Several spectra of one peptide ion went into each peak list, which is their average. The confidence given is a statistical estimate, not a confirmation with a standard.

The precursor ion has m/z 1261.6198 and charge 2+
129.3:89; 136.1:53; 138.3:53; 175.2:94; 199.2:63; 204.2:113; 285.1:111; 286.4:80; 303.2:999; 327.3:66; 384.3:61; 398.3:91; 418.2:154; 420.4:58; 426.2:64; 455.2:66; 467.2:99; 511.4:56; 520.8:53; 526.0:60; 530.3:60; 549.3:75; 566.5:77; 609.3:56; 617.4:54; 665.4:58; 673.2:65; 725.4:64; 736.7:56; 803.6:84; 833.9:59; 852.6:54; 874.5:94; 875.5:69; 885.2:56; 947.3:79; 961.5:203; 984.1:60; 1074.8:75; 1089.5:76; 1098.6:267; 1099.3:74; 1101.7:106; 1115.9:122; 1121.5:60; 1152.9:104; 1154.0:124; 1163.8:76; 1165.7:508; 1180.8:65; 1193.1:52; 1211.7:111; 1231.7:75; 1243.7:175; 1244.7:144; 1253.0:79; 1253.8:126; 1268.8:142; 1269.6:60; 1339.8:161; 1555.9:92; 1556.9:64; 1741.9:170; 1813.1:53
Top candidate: VVQPNATAWSEAGHISAWQQWR, 0.99
PTMs: none
Calculated monoisotopic mass: 2521.2251 Da
Explained intensity: 36%
Bonds covered: 15 of 21
Stretches of unproven order: P4-A6, S10-E11, Q19-W21
Peak labels:
y1: 175.2
y4: 617.4
y5: 803.6
y6: 874.5
y7: 961.5
y8: 1074.8
y9: 1211.7
y10: 1268.8
y11: 1339.8
y13: 1555.9
y14: 1741.9
y15: 1813.1
y19^2+: 1098.6
b2: 199.2
b3: 327.3
b6: 609.3
y17-H2O^2+: 984.1
b11-H2O or b21-H2O^2+: 1165.7
y10 isotope: 1269.6
y13 isotope: 1556.9

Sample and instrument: The sample was prepared from Zea mays. Peptide fragmentation: HCD. Fragment masses are of low resolution, good to about 0.5 m/z.